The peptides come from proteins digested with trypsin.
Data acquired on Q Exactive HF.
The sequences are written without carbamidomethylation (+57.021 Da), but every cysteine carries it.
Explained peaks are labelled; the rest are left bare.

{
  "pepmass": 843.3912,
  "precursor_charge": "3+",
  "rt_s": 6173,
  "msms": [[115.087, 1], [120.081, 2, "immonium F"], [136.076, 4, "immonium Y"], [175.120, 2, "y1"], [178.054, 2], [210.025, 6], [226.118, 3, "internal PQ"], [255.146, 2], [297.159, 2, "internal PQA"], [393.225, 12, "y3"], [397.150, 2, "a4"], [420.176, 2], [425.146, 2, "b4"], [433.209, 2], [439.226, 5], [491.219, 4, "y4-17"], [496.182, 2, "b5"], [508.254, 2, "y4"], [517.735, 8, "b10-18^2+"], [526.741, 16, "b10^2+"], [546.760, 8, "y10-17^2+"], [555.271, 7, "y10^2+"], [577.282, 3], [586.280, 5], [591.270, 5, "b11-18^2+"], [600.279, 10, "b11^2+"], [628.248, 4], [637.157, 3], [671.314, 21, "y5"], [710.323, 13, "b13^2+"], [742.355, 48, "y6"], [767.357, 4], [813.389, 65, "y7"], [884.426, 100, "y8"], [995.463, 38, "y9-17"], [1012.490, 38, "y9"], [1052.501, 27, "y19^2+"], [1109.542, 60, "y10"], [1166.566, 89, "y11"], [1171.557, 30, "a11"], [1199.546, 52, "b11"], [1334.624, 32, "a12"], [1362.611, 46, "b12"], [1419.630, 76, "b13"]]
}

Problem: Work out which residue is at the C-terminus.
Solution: Arginine (R)

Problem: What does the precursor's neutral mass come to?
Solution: Neutral mass = 3 × (m/z − 1.00728) = 2527.152 Da.

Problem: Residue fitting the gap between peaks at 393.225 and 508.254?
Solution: Here the gap is 115.029, a match for aspartate (D) with its residue mass of 115.027.

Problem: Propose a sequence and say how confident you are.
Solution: GDDHAARLESFYGPQAAAYDAFR, 99%

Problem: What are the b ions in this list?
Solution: b4, b5, b10, b11, b12 and b13.

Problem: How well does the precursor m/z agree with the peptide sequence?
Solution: The theoretical value, m/z 843.3912, yields a relative error of 0.0 ppm.

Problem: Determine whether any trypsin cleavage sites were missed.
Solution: 1, located after R7.